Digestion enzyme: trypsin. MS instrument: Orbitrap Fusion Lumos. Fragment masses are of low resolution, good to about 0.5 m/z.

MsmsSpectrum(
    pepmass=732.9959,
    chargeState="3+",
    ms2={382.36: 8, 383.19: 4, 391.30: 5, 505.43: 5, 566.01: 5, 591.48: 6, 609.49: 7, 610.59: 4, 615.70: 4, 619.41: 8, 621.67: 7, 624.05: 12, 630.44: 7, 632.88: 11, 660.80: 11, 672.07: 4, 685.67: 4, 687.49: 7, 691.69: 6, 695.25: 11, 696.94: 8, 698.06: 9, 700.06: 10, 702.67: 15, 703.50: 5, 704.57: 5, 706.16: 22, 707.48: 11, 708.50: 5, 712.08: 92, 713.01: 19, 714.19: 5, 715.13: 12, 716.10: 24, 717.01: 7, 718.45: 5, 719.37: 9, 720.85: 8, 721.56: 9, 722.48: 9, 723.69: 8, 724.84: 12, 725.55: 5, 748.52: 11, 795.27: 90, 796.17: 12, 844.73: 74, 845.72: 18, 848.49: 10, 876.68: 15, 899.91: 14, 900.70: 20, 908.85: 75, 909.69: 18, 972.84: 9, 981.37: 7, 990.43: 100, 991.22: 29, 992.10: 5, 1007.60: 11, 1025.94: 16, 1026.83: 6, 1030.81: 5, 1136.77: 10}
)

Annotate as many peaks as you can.
ion	m/z
y5	707.48
y9^2+	566.01
y10^2+	630.44
y13^2+	795.27
y14^2+	844.73
y15^2+	908.85
y16^2+	990.43
y17^2+	1025.94
b6	722.48
b12^2+ or y11^2+	695.25
y5 M+1	708.50

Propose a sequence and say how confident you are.
1. M(+15.99)AYQVLSEEHGQTEEHHR	0.99

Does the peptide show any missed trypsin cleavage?
No site was missed.

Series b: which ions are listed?
b6.